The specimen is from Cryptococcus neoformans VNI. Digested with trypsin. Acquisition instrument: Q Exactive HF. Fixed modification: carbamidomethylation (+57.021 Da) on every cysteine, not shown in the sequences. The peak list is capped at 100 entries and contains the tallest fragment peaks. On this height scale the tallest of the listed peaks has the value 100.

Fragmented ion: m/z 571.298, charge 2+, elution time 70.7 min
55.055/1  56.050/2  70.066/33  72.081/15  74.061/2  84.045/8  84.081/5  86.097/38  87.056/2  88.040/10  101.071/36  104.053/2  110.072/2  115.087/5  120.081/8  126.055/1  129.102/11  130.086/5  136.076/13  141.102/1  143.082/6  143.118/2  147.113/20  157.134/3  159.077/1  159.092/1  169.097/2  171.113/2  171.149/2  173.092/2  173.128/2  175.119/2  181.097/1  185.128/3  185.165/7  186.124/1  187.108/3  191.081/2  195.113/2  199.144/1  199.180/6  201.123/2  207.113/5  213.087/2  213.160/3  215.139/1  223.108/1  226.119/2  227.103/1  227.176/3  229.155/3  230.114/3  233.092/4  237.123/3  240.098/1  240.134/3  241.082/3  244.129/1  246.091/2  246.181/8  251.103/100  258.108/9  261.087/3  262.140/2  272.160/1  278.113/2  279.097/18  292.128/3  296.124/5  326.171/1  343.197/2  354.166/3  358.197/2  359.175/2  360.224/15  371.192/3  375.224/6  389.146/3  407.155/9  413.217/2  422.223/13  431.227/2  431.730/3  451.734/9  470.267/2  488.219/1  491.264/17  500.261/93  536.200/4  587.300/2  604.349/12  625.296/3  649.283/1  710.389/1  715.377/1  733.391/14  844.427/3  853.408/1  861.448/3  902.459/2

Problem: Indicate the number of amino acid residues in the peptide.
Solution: The peptide has 11 residues.

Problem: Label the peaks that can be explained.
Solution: y9 2+ (500.261), imm. L/I (86.097), imm. P (70.066), y1 (147.113), y1-H2O (129.102), imm. D (88.040), y8 2+ (451.734), imm. F (120.081), b2 (143.082), y3 (375.224), a2 (115.087), y1-NH3 (130.086), imm. K-NH3 (84.081), internal PPAFPD (625.296), b3 (240.134), internal PPAF (413.217), y5 (587.300), y8 (902.459), y3-NH3 (358.197), y6-NH3 2+ (359.175), y2 (262.140), internal PDL (326.171), y2-H2O (244.129)

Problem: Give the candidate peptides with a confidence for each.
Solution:
#1 AAPPAFPDLDK, probability 99%